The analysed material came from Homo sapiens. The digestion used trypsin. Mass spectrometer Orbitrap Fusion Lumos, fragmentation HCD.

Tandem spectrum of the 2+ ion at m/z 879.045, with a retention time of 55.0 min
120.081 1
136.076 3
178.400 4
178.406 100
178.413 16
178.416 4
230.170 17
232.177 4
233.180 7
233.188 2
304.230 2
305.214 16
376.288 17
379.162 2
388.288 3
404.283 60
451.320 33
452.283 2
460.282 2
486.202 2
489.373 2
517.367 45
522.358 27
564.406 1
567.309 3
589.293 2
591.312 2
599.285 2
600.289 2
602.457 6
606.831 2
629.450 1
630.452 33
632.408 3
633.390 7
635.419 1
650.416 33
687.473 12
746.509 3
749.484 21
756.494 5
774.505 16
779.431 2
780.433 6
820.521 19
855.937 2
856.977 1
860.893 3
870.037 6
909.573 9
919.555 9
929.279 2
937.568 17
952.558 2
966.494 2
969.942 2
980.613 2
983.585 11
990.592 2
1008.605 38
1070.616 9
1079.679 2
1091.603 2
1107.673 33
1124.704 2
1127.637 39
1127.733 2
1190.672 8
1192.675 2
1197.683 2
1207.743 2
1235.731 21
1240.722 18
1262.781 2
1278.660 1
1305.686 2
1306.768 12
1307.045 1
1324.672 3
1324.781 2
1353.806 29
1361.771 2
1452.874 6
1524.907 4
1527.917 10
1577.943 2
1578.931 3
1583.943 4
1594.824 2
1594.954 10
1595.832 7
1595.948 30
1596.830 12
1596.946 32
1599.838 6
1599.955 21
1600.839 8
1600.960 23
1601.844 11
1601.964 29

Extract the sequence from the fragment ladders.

Given a precursor m/z of 879.045 and a charge of 2+, the neutral mass equals 1756.075 Da.

y ladder, starting at 19.018 for water plus a proton, read from the C-terminus:
y1 451.320: +432.302 = K(+304.21)
y2 522.358: +71.038 = A
y3 650.416: +128.058 = Q
y4 749.484: +99.068 = V
y5 820.521: +71.037 = A
y6 983.585: +163.064 = Y
y7 1070.616: +87.031 = S
y8 1127.637: +57.021 = G
y9 1240.722: +113.085 = L/I
y10 1353.806: +113.084 = L/I
The whole peptide (MH+) lies 403.28 above the last y ion, matching V with the terminal +304.21

b ladder (N-terminus first), start = proton (1.007):
b1 404.283: +403.276 = V with the terminal +304.21
b2 517.367: +113.084 = L/I
b3 630.452: +113.085 = L/I
b4 687.473: +57.021 = G
b5 774.505: +87.032 = S
b6 937.568: +163.063 = Y
b7 1008.605: +71.037 = A
b8 1107.673: +99.068 = V
b9 1235.731: +128.058 = Q
b10 1306.768: +71.037 = A
Subtracting water and the last b ion from MH+: 432.30 = K(+304.21)

The peptide assignment is [TMTpro]-VLLGSYAVQAK[TMTpro], for which the calculated mass is 1756.074 Da. The mass differences alone cannot distinguish L from I.

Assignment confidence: 99%
Assigned peaks:
136.076 → imm(Y)
305.214 → intact tag
376.288 → a1
379.162 → internal-GSYA
404.283 → b1
451.320 → y1
489.373 → a2
517.367 → b2
522.358 → y2
602.457 → a3
630.452 → b3
632.408 → y3-H2O
633.390 → y3-NH3
650.416 → y3
687.473 → b4
746.509 → a5
749.484 → y4
756.494 → b5-H2O
774.505 → b5
820.521 → y5
870.037 → precursor-H2O^2
909.573 → a6
919.555 → b6-H2O
937.568 → b6
980.613 → a7
983.585 → y6
990.592 → b7-H2O
1008.605 → b7
1070.616 → y7
1079.679 → a8
1107.673 → b8
1127.637 → y8
1207.743 → a9
1235.731 → b9
1240.722 → y9
1306.768 → b10
1353.806 → y10